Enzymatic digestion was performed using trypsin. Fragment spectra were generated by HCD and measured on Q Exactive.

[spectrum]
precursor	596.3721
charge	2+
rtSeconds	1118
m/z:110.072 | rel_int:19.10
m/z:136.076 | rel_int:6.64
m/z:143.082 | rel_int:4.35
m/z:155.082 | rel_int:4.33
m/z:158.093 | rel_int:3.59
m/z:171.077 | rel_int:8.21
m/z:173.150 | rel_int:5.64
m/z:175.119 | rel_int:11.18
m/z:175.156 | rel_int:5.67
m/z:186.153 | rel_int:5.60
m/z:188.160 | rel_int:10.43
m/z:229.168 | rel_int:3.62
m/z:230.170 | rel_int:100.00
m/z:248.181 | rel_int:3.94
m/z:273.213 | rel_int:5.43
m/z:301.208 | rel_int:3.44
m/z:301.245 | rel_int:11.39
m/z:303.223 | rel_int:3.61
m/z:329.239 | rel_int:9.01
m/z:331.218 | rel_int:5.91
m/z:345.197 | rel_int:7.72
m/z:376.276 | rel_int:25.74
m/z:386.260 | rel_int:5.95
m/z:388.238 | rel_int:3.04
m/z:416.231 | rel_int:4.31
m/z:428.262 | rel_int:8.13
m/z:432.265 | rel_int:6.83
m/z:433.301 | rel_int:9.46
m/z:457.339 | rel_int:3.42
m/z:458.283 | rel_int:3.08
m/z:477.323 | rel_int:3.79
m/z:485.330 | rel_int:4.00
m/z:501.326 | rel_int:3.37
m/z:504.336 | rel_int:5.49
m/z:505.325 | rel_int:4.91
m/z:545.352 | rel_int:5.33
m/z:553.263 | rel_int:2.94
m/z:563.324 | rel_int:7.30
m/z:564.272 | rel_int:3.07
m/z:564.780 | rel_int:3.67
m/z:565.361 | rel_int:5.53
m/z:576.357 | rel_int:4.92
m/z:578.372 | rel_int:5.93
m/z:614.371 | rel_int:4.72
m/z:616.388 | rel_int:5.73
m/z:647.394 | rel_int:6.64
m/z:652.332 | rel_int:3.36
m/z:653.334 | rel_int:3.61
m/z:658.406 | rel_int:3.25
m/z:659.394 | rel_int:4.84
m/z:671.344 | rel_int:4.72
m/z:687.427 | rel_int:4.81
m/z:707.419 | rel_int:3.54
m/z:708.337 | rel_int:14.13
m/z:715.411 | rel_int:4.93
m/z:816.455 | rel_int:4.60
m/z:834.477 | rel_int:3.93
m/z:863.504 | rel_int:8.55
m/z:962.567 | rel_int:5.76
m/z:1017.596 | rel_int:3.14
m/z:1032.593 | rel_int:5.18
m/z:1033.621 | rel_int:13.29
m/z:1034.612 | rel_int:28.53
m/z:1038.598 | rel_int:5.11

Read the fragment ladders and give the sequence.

At charge 2+, a precursor m/z of 596.3721 gives a neutral mass of 1190.730 Da.

y ions, from the C-terminus, starting at water plus a proton (19.018):
y1 376.276: +357.258 = K(+229.16)
y2 505.325: +129.049 = E
y3 576.357: +71.032 = A
y4 647.394: +71.037 = A
What remains between the final y ion and the whole peptide (MH+)? 544.34 = residues not identified by this step

The b ions, taken from the N-terminus, build up from a proton (1.007):
b1 331.218: +330.211 = T with the terminal +229.16
b2 432.265: +101.047 = T
b3 545.352: +113.087 = L/I
b4 616.388: +71.036 = A
b5 687.427: +71.039 = A
Taking water and the last b ion from MH+ leaves 486.30 = a gap, perhaps E + K(+229.16)

With a calculated mass of 1190.728 Da, [+229.1629]-TTIAAEK[+229.1629] is the matched peptide. Telling L from I takes more than these masses.

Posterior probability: 0.90
Explained peaks: 230.170 tag ion, 303.223 a1, 331.218 b1, 376.276 y1, 432.265 b2, 505.325 y2, 545.352 b3, 576.357 y3, 616.388 b4, 647.394 y4, 687.427 b5
Looks chimeric with: [+229.1629]-VGVETTK[+229.1629] [z=2] - 386.260 b2, 477.323 y2, 485.330 b3, 578.372 y3, 614.371 b4, 707.419 y4, 863.504 y6